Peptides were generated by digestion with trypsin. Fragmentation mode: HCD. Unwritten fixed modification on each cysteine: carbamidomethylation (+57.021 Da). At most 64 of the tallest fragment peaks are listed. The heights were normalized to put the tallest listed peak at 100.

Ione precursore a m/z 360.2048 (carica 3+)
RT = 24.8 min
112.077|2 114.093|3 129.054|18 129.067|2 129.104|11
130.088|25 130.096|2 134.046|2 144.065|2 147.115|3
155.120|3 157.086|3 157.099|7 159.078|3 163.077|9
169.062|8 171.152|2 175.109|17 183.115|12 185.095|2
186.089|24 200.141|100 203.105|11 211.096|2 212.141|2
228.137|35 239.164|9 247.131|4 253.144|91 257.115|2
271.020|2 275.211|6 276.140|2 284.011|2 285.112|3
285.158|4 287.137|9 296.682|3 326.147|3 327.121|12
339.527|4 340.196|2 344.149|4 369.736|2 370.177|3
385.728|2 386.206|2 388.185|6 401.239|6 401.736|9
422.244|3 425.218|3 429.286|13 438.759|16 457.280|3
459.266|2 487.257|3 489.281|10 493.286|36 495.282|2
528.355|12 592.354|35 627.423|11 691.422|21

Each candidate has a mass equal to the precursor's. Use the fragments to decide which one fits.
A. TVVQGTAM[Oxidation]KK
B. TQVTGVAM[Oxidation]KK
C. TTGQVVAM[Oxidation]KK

Answer: C, TTGQVVAM[Oxidation]KK. Totals of matched b and y ions: 5 for A, 8 for B and 12 for C.

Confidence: 99%
Peak assignments: 129.104 -> y1-H2O | 130.088 -> y1-NH3 | 147.115 -> y1 | 175.109 -> a2 | 185.095 -> b2-H2O | 203.105 -> b2 | 275.211 -> y2 | 285.158 -> internal-GQV | 287.137 -> internal-TGQ | 296.682 -> y5++ | 370.177 -> b4-H2O | 386.206 -> internal-TGQV | 388.185 -> b4 | 401.736 -> y7-NH3++ | 422.244 -> y3 | 429.286 -> y4-CH4SO | 438.759 -> y8++ | 457.280 -> y9-CH4SO++ | 487.257 -> b5 | 489.281 -> y9++ | 493.286 -> y4 | 528.355 -> y5-CH4SO | 592.354 -> y5 | 627.423 -> y6-CH4SO | 691.422 -> y6